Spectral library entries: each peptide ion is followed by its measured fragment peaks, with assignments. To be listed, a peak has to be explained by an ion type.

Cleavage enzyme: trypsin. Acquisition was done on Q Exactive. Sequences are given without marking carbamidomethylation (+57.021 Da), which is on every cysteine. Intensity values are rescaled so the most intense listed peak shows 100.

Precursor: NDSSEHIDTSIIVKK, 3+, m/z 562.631
101.108 = 4 "imm(K)"
110.072 = 31 "imm(H)"
129.103 = 100 "y1-H2O"
130.087 = 13 "y1-NH3"
147.113 = 32 "y1"
202.083 = 13 "a2"
213.051 = 6 "b2-NH3"
230.078 = 11 "b2"
257.197 = 7 "y2-H2O"
275.209 = 32 "y2"
354.142 = 7 "internal-SEH"
374.278 = 15 "y3"
417.198 = 3 "internal-IDTS"
441.173 = 10 "b8-NH3(2+)"
487.363 = 18 "y4"
577.349 = 5 "y10(2+)"
600.446 = 7 "y5"
903.545 = 7 "y8"
1369.773 = 5 "y12"
Match probability: 0.99

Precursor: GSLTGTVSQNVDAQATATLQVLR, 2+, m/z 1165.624
173.130 = 3 "internal-SL-CO"
175.120 = 20 "y1"
201.123 = 3 "internal-SL"
216.099 = 4 "internal-SQ"
240.135 = 16 "b3-H2O"
242.115 = 6 "internal-TGT-H2O"
260.125 = 3 "internal-TGT"
288.204 = 5 "y2"
341.182 = 10 "b4-H2O"
345.177 = 4 "internal-GTVS"
359.194 = 4 "b4"
387.270 = 7 "y3"
398.207 = 3 "b5-H2O"
429.212 = 5 "internal-VSQN"
499.251 = 8 "b6-H2O"
515.331 = 8 "y4"
598.323 = 10 "b7-H2O"
628.410 = 8 "y5"
729.468 = 9 "y6"
800.502 = 20 "y7"
901.543 = 16 "y8"
972.581 = 28 "y9"
1100.633 = 15 "y10"
1171.682 = 70 "y11"
1286.717 = 100 "y12"
1385.766 = 28 "y13"
1499.806 = 26 "y14"
1714.914 = 69 "y16"
Match probability: 0.99

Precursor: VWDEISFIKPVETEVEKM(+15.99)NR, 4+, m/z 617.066
102.055 = 17 "imm(E)"
120.081 = 59 "imm(F)"
159.091 = 67 "imm(W)"
175.120 = 18 "y1"
258.161 = 29 "a2"
286.154 = 9 "b2"
326.171 = 11 "internal-PVE"
330.179 = 12 "internal-ISF-H2O"
348.190 = 10 "internal-ISF"
431.155 = 12 "internal-WDE"
500.293 = 14 "y4-CH4SO"
564.287 = 12 "y4"
629.336 = 12 "y5-CH4SO"
693.332 = 11 "y5"
792.400 = 15 "y6"
921.435 = 6 "y7"
958.488 = 14 "y8-CH4SO"
1022.486 = 8 "y8"
1087.531 = 11 "y9-CH4SO"
1151.530 = 9 "y9"
1283.660 = 100 "y11-CH4SO"
1347.665 = 29 "y11"
1348.659 = 37 "y11 M+1"
1411.743 = 22 "y12-CH4SO"
1475.745 = 24 "y12"
1822.922 = 6 "y15"
1823.919 = 11 "y15 M+1"
Match probability: 0.99

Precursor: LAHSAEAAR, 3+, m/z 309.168
102.055 = 20 "imm(E)"
110.072 = 100 "imm(H)"
157.133 = 4 "a2"
158.092 = 23 "y1-NH3"
159.077 = 4 "internal-SA"
175.120 = 50 "y1"
181.110 = 28 "internal-AH-CO"
209.104 = 70 "internal-AH"
225.099 = 10 "internal-HS"
229.130 = 14 "y2-NH3"
246.156 = 23 "y2"
296.136 = 6 "internal-AHS"
300.167 = 4 "y3-NH3"
317.194 = 47 "y3"
362.180 = 7 "y7-H2O(2+)"
371.186 = 10 "y7(2+)"
428.225 = 12 "y4-H2O"
446.238 = 5 "y4"
499.266 = 5 "y5-H2O"
517.272 = 20 "y5"
586.297 = 14 "y6-H2O"
604.310 = 76 "y6"
Match probability: 0.99

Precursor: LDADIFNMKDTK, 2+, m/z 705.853
129.103 = 92 "y1-H2O"
130.087 = 17 "y1-NH3"
147.112 = 29 "y1"
159.077 = 10 "internal-DA-CO"
187.072 = 21 "internal-DA"
201.124 = 73 "a2"
218.096 = 7 "internal-NM-CO"
229.119 = 100 "b2"
230.150 = 11 "y2-H2O"
233.165 = 4 "internal-IF-CO"
244.129 = 11 "internal-KD"
246.091 = 4 "internal-NM"
248.162 = 45 "y2"
260.143 = 9 "internal-MK"
261.159 = 4 "internal-IF"
262.118 = 24 "internal-FN"
300.156 = 24 "b3"
302.099 = 42 "internal-DAD"
363.187 = 9 "y3"
387.188 = 6 "a4"
397.170 = 4 "b4-H2O"
415.182 = 48 "b4"
489.211 = 7 "internal-NMKD"
491.284 = 21 "y4"
622.324 = 10 "y5"
736.365 = 13 "y6"
866.412 = 7 "y7-NH3"
883.432 = 40 "y7"
996.515 = 9 "y8"
1182.594 = 8 "y10"
Match probability: 0.99